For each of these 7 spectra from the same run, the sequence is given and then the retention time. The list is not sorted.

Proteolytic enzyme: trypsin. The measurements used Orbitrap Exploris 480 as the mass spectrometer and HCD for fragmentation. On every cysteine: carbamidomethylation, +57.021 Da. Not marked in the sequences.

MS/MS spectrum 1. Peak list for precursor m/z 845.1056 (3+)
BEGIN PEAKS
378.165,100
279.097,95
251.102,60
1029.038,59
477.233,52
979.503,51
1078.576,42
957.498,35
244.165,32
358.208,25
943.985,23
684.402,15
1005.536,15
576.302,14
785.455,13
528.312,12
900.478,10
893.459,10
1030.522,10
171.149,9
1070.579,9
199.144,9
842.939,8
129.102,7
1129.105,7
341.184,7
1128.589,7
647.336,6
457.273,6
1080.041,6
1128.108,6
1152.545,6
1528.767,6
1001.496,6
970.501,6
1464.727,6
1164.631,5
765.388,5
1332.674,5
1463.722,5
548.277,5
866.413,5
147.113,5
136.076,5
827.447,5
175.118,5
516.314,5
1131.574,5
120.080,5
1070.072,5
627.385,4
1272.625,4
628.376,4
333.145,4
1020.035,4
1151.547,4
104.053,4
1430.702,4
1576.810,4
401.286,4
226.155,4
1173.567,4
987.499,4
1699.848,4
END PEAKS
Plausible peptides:
  DYVVVATTRPETMLGDTGVAVNPK [confident]
Fragment annotation:
BEGIN PEAKS
378.165,100 "b3"
279.097,95 "b2"
251.102,60 "a2"
1029.038,59 "y20^2"
477.233,52 "b4"
979.503,51 "y19^2"
1078.576,42 "y21^2"
957.498,35 "y10"
244.165,32 "y2"
358.208,25 "y3"
943.985,23 "y18^2"
684.402,15 "y7"
1005.536,15 "b9"
576.302,14 "b5"
785.455,13 "y8"
528.312,12 "y5"
900.478,10 "y9"
893.459,10 "y17^2"
1030.522,10 "unassigned"
171.149,9 "int(VV-CO)"
1070.579,9 "y11"
199.144,9 "int(VV)"
842.939,8 "y16^2"
129.102,7 "y1-H2O"
1129.105,7 "unassigned"
341.184,7 "y3-NH3"
1128.589,7 "unassigned"
647.336,6 "b6"
457.273,6 "y4"
1080.041,6 "b21-NH3^2"
1128.108,6 "y22^2"
1152.545,6 "unassigned"
1528.767,6 "y15"
1001.496,6 "unassigned"
970.501,6 "y19-H2O^2"
1464.727,6 "b13 13C"
1164.631,5 "unassigned"
765.388,5 "unassigned"
1332.674,5 "b12"
1463.722,5 "b13"
548.277,5 "unassigned"
866.413,5 "b16-NH3^2"
147.113,5 "y1"
136.076,5 "immonium Y"
827.447,5 "unassigned"
175.118,5 "unassigned"
516.314,5 "unassigned"
1131.574,5 "unassigned"
120.080,5 "unassigned"
1070.072,5 "unassigned"
627.385,4 "y6"
1272.625,4 "unassigned"
628.376,4 "unassigned"
333.145,4 "unassigned"
1020.035,4 "y20-H2O^2"
1151.547,4 "unassigned"
104.053,4 "immonium M"
1430.702,4 "unassigned"
1576.810,4 "b14"
401.286,4 "unassigned"
226.155,4 "y2-H2O"
1173.567,4 "unassigned"
987.499,4 "unassigned"
1699.848,4 "unassigned"
END PEAKS
Elution time: 99.4 minutes

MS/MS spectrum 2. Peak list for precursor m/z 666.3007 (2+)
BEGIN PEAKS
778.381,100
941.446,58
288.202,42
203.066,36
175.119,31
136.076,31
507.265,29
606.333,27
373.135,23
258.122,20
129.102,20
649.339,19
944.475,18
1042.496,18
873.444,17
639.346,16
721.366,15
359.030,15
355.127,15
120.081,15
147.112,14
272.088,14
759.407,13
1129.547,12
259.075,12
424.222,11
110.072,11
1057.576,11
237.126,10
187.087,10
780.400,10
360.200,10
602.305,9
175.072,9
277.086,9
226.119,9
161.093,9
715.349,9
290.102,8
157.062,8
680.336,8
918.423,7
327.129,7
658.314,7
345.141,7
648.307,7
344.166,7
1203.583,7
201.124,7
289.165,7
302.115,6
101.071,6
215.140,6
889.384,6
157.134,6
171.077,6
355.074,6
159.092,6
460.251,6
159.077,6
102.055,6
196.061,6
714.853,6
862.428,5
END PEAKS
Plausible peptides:
  SDSTYGDVFANR [confident]
Fragment annotation:
BEGIN PEAKS
778.381,100 "y7"
941.446,58 "y8"
288.202,42 "unassigned"
203.066,36 "b2"
175.119,31 "y1"
136.076,31 "immonium Y"
507.265,29 "y4"
606.333,27 "y5"
373.135,23 "b4-H2O"
258.122,20 "unassigned"
129.102,20 "unassigned"
649.339,19 "unassigned"
944.475,18 "unassigned"
1042.496,18 "y9"
873.444,17 "unassigned"
639.346,16 "unassigned"
721.366,15 "y6"
359.030,15 "unassigned"
355.127,15 "unassigned"
120.081,15 "immonium F"
147.112,14 "unassigned"
272.088,14 "b3-H2O"
759.407,13 "unassigned"
1129.547,12 "y10"
259.075,12 "unassigned"
424.222,11 "unassigned"
110.072,11 "unassigned"
1057.576,11 "unassigned"
237.126,10 "unassigned"
187.087,10 "unassigned"
780.400,10 "unassigned"
360.200,10 "y3"
602.305,9 "unassigned"
175.072,9 "a2"
277.086,9 "unassigned"
226.119,9 "unassigned"
161.093,9 "unassigned"
715.349,9 "unassigned"
290.102,8 "b3"
157.062,8 "unassigned"
680.336,8 "unassigned"
918.423,7 "unassigned"
327.129,7 "unassigned"
658.314,7 "unassigned"
345.141,7 "unassigned"
648.307,7 "unassigned"
344.166,7 "unassigned"
1203.583,7 "unassigned"
201.124,7 "unassigned"
289.165,7 "y2"
302.115,6 "unassigned"
101.071,6 "unassigned"
215.140,6 "unassigned"
889.384,6 "unassigned"
157.134,6 "unassigned"
171.077,6 "unassigned"
355.074,6 "unassigned"
159.092,6 "unassigned"
460.251,6 "unassigned"
159.077,6 "unassigned"
102.055,6 "unassigned"
196.061,6 "unassigned"
714.853,6 "unassigned"
862.428,5 "unassigned"
END PEAKS
Elution time: 68.6 minutes

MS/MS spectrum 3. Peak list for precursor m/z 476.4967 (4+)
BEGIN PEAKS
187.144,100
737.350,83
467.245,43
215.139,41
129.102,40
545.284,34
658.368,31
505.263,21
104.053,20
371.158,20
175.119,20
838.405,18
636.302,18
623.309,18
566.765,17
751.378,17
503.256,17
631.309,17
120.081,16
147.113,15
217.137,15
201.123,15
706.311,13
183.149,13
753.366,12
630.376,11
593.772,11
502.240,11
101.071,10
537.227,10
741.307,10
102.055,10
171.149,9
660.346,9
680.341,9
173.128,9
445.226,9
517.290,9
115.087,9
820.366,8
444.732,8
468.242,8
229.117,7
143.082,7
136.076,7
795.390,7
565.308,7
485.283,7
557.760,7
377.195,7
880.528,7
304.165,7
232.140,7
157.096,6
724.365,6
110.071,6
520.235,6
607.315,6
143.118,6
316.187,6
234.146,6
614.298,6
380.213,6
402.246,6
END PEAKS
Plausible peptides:
  GRYPAILEDEKQGEAAR [confident]
Fragment annotation:
BEGIN PEAKS
187.144,100 "unassigned"
737.350,83 "unassigned"
467.245,43 "unassigned"
215.139,41 "unassigned"
129.102,40 "unassigned"
545.284,34 "b5"
658.368,31 "b6"
505.263,21 "unassigned"
104.053,20 "unassigned"
371.158,20 "unassigned"
175.119,20 "y1"
838.405,18 "unassigned"
636.302,18 "unassigned"
623.309,18 "y11^2"
566.765,17 "y10^2"
751.378,17 "unassigned"
503.256,17 "y5"
631.309,17 "y6"
120.081,16 "unassigned"
147.113,15 "unassigned"
217.137,15 "unassigned"
201.123,15 "unassigned"
706.311,13 "unassigned"
183.149,13 "unassigned"
753.366,12 "unassigned"
630.376,11 "a6"
593.772,11 "unassigned"
502.240,11 "y9^2"
101.071,10 "immonium Q"
537.227,10 "unassigned"
741.307,10 "unassigned"
102.055,10 "immonium E"
171.149,9 "unassigned"
660.346,9 "unassigned"
680.341,9 "unassigned"
173.128,9 "unassigned"
445.226,9 "unassigned"
517.290,9 "a5"
115.087,9 "unassigned"
820.366,8 "unassigned"
444.732,8 "y8^2"
468.242,8 "unassigned"
229.117,7 "unassigned"
143.082,7 "unassigned"
136.076,7 "immonium Y"
795.390,7 "unassigned"
565.308,7 "unassigned"
485.283,7 "unassigned"
557.760,7 "y10-H2O^2"
377.195,7 "b3"
880.528,7 "unassigned"
304.165,7 "unassigned"
232.140,7 "unassigned"
157.096,6 "unassigned"
724.365,6 "unassigned"
110.071,6 "unassigned"
520.235,6 "unassigned"
607.315,6 "unassigned"
143.118,6 "unassigned"
316.187,6 "unassigned"
234.146,6 "unassigned"
614.298,6 "unassigned"
380.213,6 "y7^2"
402.246,6 "unassigned"
END PEAKS
Elution time: 51.0 minutes

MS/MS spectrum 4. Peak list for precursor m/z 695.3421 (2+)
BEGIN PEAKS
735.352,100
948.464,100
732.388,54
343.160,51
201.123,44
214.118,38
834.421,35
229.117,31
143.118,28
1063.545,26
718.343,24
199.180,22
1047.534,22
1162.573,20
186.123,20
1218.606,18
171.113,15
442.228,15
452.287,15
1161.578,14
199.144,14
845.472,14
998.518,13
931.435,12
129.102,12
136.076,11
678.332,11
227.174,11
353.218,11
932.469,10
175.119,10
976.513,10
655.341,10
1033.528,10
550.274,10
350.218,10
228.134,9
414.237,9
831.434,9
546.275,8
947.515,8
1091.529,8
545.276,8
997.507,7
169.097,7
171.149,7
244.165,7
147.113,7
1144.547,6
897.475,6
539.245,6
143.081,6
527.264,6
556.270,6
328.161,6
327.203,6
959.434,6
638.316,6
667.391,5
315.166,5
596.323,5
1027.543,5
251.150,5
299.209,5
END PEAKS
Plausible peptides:
  DLNVNVGQNNFR [fairly confident]
Fragment annotation:
BEGIN PEAKS
735.352,100 "y6"
948.464,100 "y8"
732.388,54 "unassigned"
343.160,51 "b3"
201.123,44 "a2"
214.118,38 "unassigned"
834.421,35 "y7"
229.117,31 "b2"
143.118,28 "unassigned"
1063.545,26 "unassigned"
718.343,24 "unassigned"
199.180,22 "unassigned"
1047.534,22 "y9"
1162.573,20 "y10 13C"
186.123,20 "unassigned"
1218.606,18 "unassigned"
171.113,15 "unassigned"
442.228,15 "b4"
452.287,15 "unassigned"
1161.578,14 "y10"
199.144,14 "unassigned"
845.472,14 "unassigned"
998.518,13 "unassigned"
931.435,12 "y8-NH3"
129.102,12 "unassigned"
136.076,11 "unassigned"
678.332,11 "y5"
227.174,11 "unassigned"
353.218,11 "unassigned"
932.469,10 "unassigned"
175.119,10 "y1"
976.513,10 "unassigned"
655.341,10 "b6"
1033.528,10 "unassigned"
550.274,10 "y4"
350.218,10 "unassigned"
228.134,9 "int(LN)"
414.237,9 "unassigned"
831.434,9 "unassigned"
546.275,8 "unassigned"
947.515,8 "unassigned"
1091.529,8 "unassigned"
545.276,8 "unassigned"
997.507,7 "unassigned"
169.097,7 "unassigned"
171.149,7 "unassigned"
244.165,7 "unassigned"
147.113,7 "unassigned"
1144.547,6 "y10-NH3"
897.475,6 "unassigned"
539.245,6 "b5-NH3"
143.081,6 "unassigned"
527.264,6 "unassigned"
556.270,6 "b5"
328.161,6 "int(NVN)"
327.203,6 "unassigned"
959.434,6 "unassigned"
638.316,6 "b6-NH3"
667.391,5 "unassigned"
315.166,5 "a3"
596.323,5 "unassigned"
1027.543,5 "unassigned"
251.150,5 "unassigned"
299.209,5 "unassigned"
END PEAKS
Probable second peptide in the scan: AAALSMIPTSTGAAK, 2+, precursor 695.37. Ions: b2 143.081, y1 147.113, b3 214.118, b4 327.203, b5 414.237, b6 545.276, y8 732.388, y9 845.472, y10 976.513, y11 1063.545
Elution time: 77.2 minutes

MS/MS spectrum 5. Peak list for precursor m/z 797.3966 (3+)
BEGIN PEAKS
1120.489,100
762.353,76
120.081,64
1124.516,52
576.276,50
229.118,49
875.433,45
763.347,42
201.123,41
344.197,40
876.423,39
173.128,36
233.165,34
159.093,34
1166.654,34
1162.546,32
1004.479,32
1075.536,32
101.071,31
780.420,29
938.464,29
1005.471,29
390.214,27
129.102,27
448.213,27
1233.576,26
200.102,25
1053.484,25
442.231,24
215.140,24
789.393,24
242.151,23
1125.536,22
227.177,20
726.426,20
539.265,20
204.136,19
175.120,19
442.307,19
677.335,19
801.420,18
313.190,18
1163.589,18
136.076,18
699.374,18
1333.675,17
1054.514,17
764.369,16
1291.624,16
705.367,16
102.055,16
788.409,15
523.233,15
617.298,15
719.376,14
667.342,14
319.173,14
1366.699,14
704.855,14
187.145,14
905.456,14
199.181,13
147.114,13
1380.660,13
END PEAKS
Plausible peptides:
  AGAIELSM[Oxidation]PTLQSAELWQESGR [confident]
Fragment annotation:
BEGIN PEAKS
1120.489,100 "unassigned"
762.353,76 "y6"
120.081,64 "unassigned"
1124.516,52 "unassigned"
576.276,50 "y5"
229.118,49 "unassigned"
875.433,45 "y7"
763.347,42 "unassigned"
201.123,41 "unassigned"
344.197,40 "unassigned"
876.423,39 "unassigned"
173.128,36 "unassigned"
233.165,34 "unassigned"
159.093,34 "immonium W"
1166.654,34 "unassigned"
1162.546,32 "y10"
1004.479,32 "y8"
1075.536,32 "y9"
101.071,31 "a2"
780.420,29 "unassigned"
938.464,29 "unassigned"
1005.471,29 "unassigned"
390.214,27 "unassigned"
129.102,27 "unassigned"
448.213,27 "y4"
1233.576,26 "unassigned"
200.102,25 "b3"
1053.484,25 "unassigned"
442.231,24 "b5"
215.140,24 "unassigned"
789.393,24 "b8"
242.151,23 "int(GAI)"
1125.536,22 "unassigned"
227.177,20 "unassigned"
726.426,20 "unassigned"
539.265,20 "unassigned"
204.136,19 "unassigned"
175.120,19 "y1"
442.307,19 "unassigned"
677.335,19 "unassigned"
801.420,18 "unassigned"
313.190,18 "b4"
1163.589,18 "unassigned"
136.076,18 "unassigned"
699.374,18 "unassigned"
1333.675,17 "unassigned"
1054.514,17 "unassigned"
764.369,16 "unassigned"
1291.624,16 "unassigned"
705.367,16 "unassigned"
102.055,16 "immonium E"
788.409,15 "unassigned"
523.233,15 "unassigned"
617.298,15 "unassigned"
719.376,14 "unassigned"
667.342,14 "unassigned"
319.173,14 "y3"
1366.699,14 "unassigned"
704.855,14 "unassigned"
187.145,14 "unassigned"
905.456,14 "unassigned"
199.181,13 "unassigned"
147.114,13 "unassigned"
1380.660,13 "unassigned"
END PEAKS
Elution time: 110.9 minutes

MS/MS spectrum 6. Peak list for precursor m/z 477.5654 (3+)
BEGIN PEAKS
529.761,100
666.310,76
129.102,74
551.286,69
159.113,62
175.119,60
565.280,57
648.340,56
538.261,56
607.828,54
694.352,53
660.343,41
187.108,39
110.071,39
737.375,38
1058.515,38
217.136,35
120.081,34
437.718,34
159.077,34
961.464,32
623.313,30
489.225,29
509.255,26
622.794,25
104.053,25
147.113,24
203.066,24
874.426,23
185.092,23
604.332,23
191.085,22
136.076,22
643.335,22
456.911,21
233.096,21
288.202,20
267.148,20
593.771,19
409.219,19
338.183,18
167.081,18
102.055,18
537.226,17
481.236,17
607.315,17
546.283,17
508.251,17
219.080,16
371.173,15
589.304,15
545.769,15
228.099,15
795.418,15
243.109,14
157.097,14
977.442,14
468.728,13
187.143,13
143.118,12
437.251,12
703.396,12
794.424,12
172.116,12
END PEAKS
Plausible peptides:
  VSDAPSHNWVYR [confident]
Fragment annotation:
BEGIN PEAKS
529.761,100 "y8^2"
666.310,76 "y11^2"
129.102,74 "unassigned"
551.286,69 "unassigned"
159.113,62 "a2"
175.119,60 "y1"
565.280,57 "y9^2"
648.340,56 "unassigned"
538.261,56 "unassigned"
607.828,54 "unassigned"
694.352,53 "unassigned"
660.343,41 "unassigned"
187.108,39 "b2"
110.071,39 "immonium H"
737.375,38 "y5"
1058.515,38 "y8"
217.136,35 "unassigned"
120.081,34 "unassigned"
437.718,34 "y6^2"
159.077,34 "unassigned"
961.464,32 "y7"
623.313,30 "unassigned"
489.225,29 "unassigned"
509.255,26 "unassigned"
622.794,25 "y10^2"
104.053,25 "unassigned"
147.113,24 "unassigned"
203.066,24 "unassigned"
874.426,23 "y6"
185.092,23 "unassigned"
604.332,23 "unassigned"
191.085,22 "unassigned"
136.076,22 "immonium Y"
643.335,22 "unassigned"
456.911,21 "unassigned"
233.096,21 "unassigned"
288.202,20 "unassigned"
267.148,20 "unassigned"
593.771,19 "unassigned"
409.219,19 "unassigned"
338.183,18 "y2"
167.081,18 "unassigned"
102.055,18 "unassigned"
537.226,17 "unassigned"
481.236,17 "y7^2"
607.315,17 "unassigned"
546.283,17 "unassigned"
508.251,17 "unassigned"
219.080,16 "unassigned"
371.173,15 "unassigned"
589.304,15 "unassigned"
545.769,15 "unassigned"
228.099,15 "unassigned"
795.418,15 "unassigned"
243.109,14 "unassigned"
157.097,14 "unassigned"
977.442,14 "unassigned"
468.728,13 "unassigned"
187.143,13 "unassigned"
143.118,12 "unassigned"
437.251,12 "y3"
703.396,12 "unassigned"
794.424,12 "unassigned"
172.116,12 "unassigned"
END PEAKS
Elution time: 51.3 minutes

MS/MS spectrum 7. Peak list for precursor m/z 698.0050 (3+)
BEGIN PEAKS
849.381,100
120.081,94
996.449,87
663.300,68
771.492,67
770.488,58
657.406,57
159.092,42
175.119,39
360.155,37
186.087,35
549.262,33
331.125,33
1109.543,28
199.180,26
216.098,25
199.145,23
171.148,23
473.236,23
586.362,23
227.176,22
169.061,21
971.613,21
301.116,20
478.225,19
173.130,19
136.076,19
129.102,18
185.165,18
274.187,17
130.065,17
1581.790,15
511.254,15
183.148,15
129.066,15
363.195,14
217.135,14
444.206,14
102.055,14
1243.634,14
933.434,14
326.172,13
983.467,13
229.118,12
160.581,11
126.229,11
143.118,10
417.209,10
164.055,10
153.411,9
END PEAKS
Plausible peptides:
  GQDPLPFDLLFWNADSTR [fairly confident]
Fragment annotation:
BEGIN PEAKS
849.381,100 "y7"
120.081,94 "immonium F"
996.449,87 "y8"
663.300,68 "y6"
771.492,67 "unassigned"
770.488,58 "unassigned"
657.406,57 "unassigned"
159.092,42 "immonium W"
175.119,39 "y1"
360.155,37 "int(PFD)"
186.087,35 "b2"
549.262,33 "y5"
331.125,33 "unassigned"
1109.543,28 "y9"
199.180,26 "int(LL-CO)"
216.098,25 "unassigned"
199.145,23 "unassigned"
171.148,23 "unassigned"
473.236,23 "int(LPFD)"
586.362,23 "unassigned"
227.176,22 "int(LL)"
169.061,21 "b2-NH3"
971.613,21 "unassigned"
301.116,20 "b3"
478.225,19 "y4"
173.130,19 "unassigned"
136.076,19 "unassigned"
129.102,18 "unassigned"
185.165,18 "unassigned"
274.187,17 "unassigned"
130.065,17 "unassigned"
1581.790,15 "y13"
511.254,15 "b5"
183.148,15 "unassigned"
129.066,15 "unassigned"
363.195,14 "y3"
217.135,14 "unassigned"
444.206,14 "unassigned"
102.055,14 "unassigned"
1243.634,14 "b11"
933.434,14 "unassigned"
326.172,13 "int(DPL)"
983.467,13 "b9"
229.118,12 "int(DL)"
160.581,11 "unassigned"
126.229,11 "unassigned"
143.118,10 "unassigned"
417.209,10 "unassigned"
164.055,10 "unassigned"
153.411,9 "unassigned"
END PEAKS
Probable second peptide in the scan: TNDIAGDGTTTATVLAQAIVR, 3+, precursor 696.70. Ions: b2 216.098, y2 274.187, b3 331.125, b4 444.206, y6 657.406, y7 770.488
Elution time: 129.5 minutes